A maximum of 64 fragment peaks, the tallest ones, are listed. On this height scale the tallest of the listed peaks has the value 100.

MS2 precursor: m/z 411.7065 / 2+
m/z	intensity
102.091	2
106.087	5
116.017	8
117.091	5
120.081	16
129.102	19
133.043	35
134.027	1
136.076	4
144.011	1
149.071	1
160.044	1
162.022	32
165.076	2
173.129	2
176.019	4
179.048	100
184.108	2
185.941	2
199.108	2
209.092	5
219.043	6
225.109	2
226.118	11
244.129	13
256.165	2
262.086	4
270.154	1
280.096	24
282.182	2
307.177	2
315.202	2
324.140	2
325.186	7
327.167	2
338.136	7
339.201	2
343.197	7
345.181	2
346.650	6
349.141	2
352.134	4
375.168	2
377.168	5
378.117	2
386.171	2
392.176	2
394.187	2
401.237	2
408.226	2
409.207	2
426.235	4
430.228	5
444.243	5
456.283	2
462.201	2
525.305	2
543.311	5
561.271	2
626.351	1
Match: DKVSLTC(cam), probability 99%
Molecular formula: C33H59N9O13S | Monoisotopic mass: 821.3953 Da | Precursor mass error: +3.8 ppm | Intensity explained: 55% | Bonds covered: 5 of 6 | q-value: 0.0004 | Neutral mass: 821.398 Da | Order taken from the database: D1-K2
Matched peaks:
179.048: y1
133.043: imm(C(cam))
280.096: y2
244.129: b2
226.118: b2-H2O
325.186: b3-H2O
343.197: b3
543.311: b5
430.228: b4
262.086: y2-H2O
375.168: y3-H2O
525.305: b5-H2O
315.202: a3
401.237: int VSLT
462.201: y4-H2O
561.271: y5-H2O
626.351: b6-H2O

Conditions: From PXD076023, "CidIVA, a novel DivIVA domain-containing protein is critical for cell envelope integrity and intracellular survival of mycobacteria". Sample conditions: organism: Mycobacterium smegmatis; material: cell lysate immunoprecipitate; treatment: anti-FLAG pull-down; time: 12 h growth. The enzyme used for digestion was trypsin. Mass spectrometer orbitrap, fragmentation HCD.